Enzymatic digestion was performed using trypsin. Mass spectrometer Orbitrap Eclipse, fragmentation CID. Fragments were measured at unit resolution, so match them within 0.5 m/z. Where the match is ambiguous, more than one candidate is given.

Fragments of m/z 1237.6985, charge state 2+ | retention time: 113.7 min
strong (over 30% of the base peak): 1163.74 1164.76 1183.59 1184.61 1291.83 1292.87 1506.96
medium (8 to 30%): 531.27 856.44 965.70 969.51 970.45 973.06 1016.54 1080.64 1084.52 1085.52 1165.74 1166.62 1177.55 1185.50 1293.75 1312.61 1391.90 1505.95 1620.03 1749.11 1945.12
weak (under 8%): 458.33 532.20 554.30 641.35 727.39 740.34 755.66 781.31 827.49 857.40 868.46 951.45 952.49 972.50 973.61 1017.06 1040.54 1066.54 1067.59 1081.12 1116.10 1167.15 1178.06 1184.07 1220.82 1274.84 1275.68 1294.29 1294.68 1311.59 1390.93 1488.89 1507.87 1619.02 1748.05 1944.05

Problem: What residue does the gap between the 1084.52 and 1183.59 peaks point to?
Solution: The match is valine (V): gap 99.07, residue mass 99.07.

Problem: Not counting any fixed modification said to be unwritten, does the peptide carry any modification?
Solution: Yes, modified as follows: acetylation on the N-terminus.

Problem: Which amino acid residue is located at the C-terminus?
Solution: It is arginine (R).

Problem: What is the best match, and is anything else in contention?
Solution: [+42.0106]-TTAQSPVELDVQPTPLALLLLGR
Certainty: 0.99

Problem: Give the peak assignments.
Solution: y4 (458.33) | y7 (755.66) | y9 (965.70) | y11 (1163.74) | y12 (1291.83) | y13 (1390.93) | y14 (1505.95) | y15 (1619.02) | y16 (1748.05) | y18 (1944.05) | y18^2+ (973.06) | y19^2+ (1016.54) | b5 (531.27) | b7 (727.39) | b8 (856.44) | b9 (969.51) | b10 (1084.52) | b11 (1183.59) | b12 (1311.59) | y5-NH3 (554.30) | y12-NH3 (1274.84) | y14-NH3 (1488.89) | b9-H2O (951.45) | b10-H2O (1066.54) | b10-NH3 (1067.59) | b5 iso1 (532.20) | b8 iso1 (857.40) | y12-NH3 iso1 (1275.68)

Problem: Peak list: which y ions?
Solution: y4, y7, y9, y11, y12, y13, y14, y15, y16, y18 and y19.

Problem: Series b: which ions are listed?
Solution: b5, b7, b8, b9, b10, b11 and b12.

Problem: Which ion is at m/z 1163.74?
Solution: Peak at m/z 1163.74, assigned y11: the last 11 residues (PTPLALLLLGR), charge 1+.

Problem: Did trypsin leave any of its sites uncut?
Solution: None present.